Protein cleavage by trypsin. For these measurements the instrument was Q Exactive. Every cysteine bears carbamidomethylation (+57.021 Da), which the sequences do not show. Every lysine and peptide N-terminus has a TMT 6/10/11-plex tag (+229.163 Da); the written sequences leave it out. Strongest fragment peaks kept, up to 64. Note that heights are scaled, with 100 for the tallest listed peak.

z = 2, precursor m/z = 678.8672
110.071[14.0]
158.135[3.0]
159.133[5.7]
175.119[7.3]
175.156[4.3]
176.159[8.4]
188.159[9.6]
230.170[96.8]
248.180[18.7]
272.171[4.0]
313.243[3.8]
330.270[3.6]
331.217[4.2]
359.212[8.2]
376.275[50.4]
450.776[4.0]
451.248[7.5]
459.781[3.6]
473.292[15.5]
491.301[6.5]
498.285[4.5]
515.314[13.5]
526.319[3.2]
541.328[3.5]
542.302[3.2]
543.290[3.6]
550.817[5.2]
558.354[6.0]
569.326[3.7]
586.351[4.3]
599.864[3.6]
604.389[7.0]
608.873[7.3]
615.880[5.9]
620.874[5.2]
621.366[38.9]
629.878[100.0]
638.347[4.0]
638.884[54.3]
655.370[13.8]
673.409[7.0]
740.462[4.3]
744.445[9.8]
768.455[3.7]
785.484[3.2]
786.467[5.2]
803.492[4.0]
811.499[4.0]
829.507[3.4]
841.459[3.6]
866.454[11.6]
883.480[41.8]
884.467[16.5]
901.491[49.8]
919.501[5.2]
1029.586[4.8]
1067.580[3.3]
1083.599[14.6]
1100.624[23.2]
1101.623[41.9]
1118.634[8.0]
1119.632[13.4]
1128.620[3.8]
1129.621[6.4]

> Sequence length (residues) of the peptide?
Residue count: 7.

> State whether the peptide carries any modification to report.
Yes. Modification(s): phosphorylation on S4.

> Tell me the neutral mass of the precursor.
Subtract 1.00728 from the m/z and multiply the result by 2: 1355.720 Da.

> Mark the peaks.
376.275 y1+ +K, 491.301 y2+ +D, 604.389 y3+ +L, 359.212 b1+ +E, 515.314 b2+ +R, 586.351 b3+ +A, 473.292 y2-H2O+, 673.409 y4-H3PO4+, 744.445 y5-H3PO4+, 450.776 y6-H3PO4++, 498.285 b2-NH3+, 569.326 b3-NH3+, 655.370 b4-H3PO4+, 768.455 b5-H3PO4+, 883.480 b6-H3PO4+, 331.217 a1+, 558.354 a3+, 629.878 p-H3PO4++, 230.170 whole tag

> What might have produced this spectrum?
1) ERAS[Phospho]LDK [99%]

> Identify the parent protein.
SAFB-like transcription modulator (SLTM, Q9NWH9), residues 587 to 593.

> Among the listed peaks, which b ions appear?
b1, b2 and b3.

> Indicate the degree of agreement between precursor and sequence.
Since the calculated m/z is 678.8681, the error works out to -1.3 ppm.